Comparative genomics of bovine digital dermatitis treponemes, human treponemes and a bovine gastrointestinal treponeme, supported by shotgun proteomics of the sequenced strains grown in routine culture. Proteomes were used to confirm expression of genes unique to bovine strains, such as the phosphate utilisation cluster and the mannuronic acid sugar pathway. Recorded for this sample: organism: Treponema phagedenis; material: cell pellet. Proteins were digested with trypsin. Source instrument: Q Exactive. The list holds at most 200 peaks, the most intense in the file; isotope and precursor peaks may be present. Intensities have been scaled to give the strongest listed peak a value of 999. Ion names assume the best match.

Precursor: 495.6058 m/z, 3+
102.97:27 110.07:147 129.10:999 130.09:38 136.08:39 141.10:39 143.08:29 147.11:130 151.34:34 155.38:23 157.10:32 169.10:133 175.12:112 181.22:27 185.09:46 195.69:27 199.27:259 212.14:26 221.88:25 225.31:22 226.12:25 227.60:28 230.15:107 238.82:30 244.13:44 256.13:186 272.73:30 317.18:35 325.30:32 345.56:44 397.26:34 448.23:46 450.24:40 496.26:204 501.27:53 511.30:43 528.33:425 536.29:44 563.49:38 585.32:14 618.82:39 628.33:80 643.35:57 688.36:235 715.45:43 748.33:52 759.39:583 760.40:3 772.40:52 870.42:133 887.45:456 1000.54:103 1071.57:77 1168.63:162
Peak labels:
m/z 175.12: y1 +R
m/z 528.33: y4 +PQK
m/z 688.36: y5 +C[+57.0215]
m/z 759.39: y6 +A
m/z 887.45: y7 +Q
m/z 1000.54: y8 +L
m/z 1071.57: y9 +A
m/z 536.29: y9++
m/z 1168.63: y10 +P
m/z 628.33: y11++ +S
m/z 230.15: b2 +TK
m/z 317.18: b3 +S
m/z 511.30: y4-NH3
m/z 870.42: y7-NH3
m/z 212.14: b2-H2O
m/z 141.10: int. PA-CO
m/z 157.10: int. SP-CO
m/z 169.10: int. PA
m/z 185.09: int. SP
m/z 226.12: int. PQ
m/z 256.13: int. SPA
m/z 760.40: y6 isotope
Suggested sequence: TKSPALQAC[+57.0215]PQKR
Match confidence: confident, 99%
Mods: carbamidomethylation on C9
Chemical formula: C62H109N21O19S
Calculated monoisotopic mass: 1483.7929 Da
Cleavages seen: 9 of 12
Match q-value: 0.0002
Protein match: Small ribosomal subunit protein uS12 (rpsL, A0AAE6ISP4)
Residues: 19-31
Measured neutral mass: 1483.796 Da